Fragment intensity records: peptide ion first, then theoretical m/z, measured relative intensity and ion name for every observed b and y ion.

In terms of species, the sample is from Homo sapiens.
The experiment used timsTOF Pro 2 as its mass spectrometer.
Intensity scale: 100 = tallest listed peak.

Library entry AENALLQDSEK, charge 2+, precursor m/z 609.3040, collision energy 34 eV
peak 315.130 / 91 [b3]
peak 478.214 / 51 [y4]
peak 606.273 / 49 [y5]
peak 719.357 / 85 [y6]
peak 832.441 / 47 [y7]
peak 855.421 / 100 [b8]
peak 903.478 / 72 [y8]
peak 1017.521 / 36 [y9]

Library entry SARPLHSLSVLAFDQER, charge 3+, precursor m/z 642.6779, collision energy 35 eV
peak 375.206 / 83 [b7^2+]
peak 432.220 / 45 [y3]
peak 475.264 / 100 [b9^2+]
peak 524.799 / 30 [b10^2+]
peak 525.314 / 50 [b5]
peak 547.247 / 30 [y4]
peak 581.341 / 23 [b11^2+]
peak 662.373 / 20 [b6]
peak 694.315 / 39 [y5]
peak 701.360 / 34 [y12^2+]
peak 749.405 / 23 [b7]
peak 765.353 / 49 [y6]
peak 862.489 / 19 [b8]
peak 878.437 / 27 [y7]
peak 949.521 / 9 [b9]
peak 977.505 / 15 [y8]
peak 1048.590 / 22 [b10]
peak 1064.537 / 32 [y9]
peak 1177.621 / 27 [y10]
peak 1264.653 / 19 [y11]

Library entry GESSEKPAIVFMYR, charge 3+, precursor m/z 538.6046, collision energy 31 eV
peak 338.182 / 51 [y2]
peak 469.223 / 25 [y3]
peak 562.818 / 40 [y9^2+]
peak 616.291 / 100 [y4]
peak 618.273 / 33 [b6]
peak 714.371 / 46 [y12^2+]
peak 715.326 / 33 [b7]
peak 715.360 / 34 [y5]
peak 786.363 / 24 [b8]
peak 828.444 / 27 [y6]
peak 899.447 / 42 [b9]
peak 899.481 / 37 [y7]
peak 996.534 / 19 [y8]
peak 998.515 / 52 [b10]
peak 1124.629 / 18 [y9]

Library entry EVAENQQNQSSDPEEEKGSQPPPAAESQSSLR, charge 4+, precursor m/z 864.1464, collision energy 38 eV
peak 229.118 / 66 [b2]
peak 439.222 / 60 [y8^2+]
peak 462.267 / 97 [y4]
peak 523.267 / 97 [y10^2+]
peak 571.794 / 80 [y11^2+]
peak 590.326 / 83 [y5]
peak 620.320 / 100 [y12^2+]
peak 671.299 / 59 [b6]
peak 677.358 / 49 [y6]
peak 684.349 / 23 [y13^2+]
peak 756.376 / 53 [y15^2+]
peak 799.358 / 56 [b7]
peak 806.400 / 79 [y7]
peak 877.437 / 44 [y8]
peak 948.474 / 25 [y9]
peak 949.466 / 58 [y18^2+]
peak 1043.943 / 57 [b19^2+]
peak 1045.527 / 38 [y10]
peak 1062.514 / 51 [y20^2+]
peak 1107.973 / 55 [b20^2+]
peak 1120.027 / 41 [y21^2+]
peak 1142.580 / 45 [y11]
peak 1156.499 / 15 [b21^2+]
peak 1163.543 / 58 [y22^2+]
peak 1205.026 / 45 [b22^2+]
peak 1215.524 / 34 [b11]
peak 1239.633 / 28 [y12]
peak 1328.110 / 33 [y25^2+]
peak 1330.551 / 26 [b12]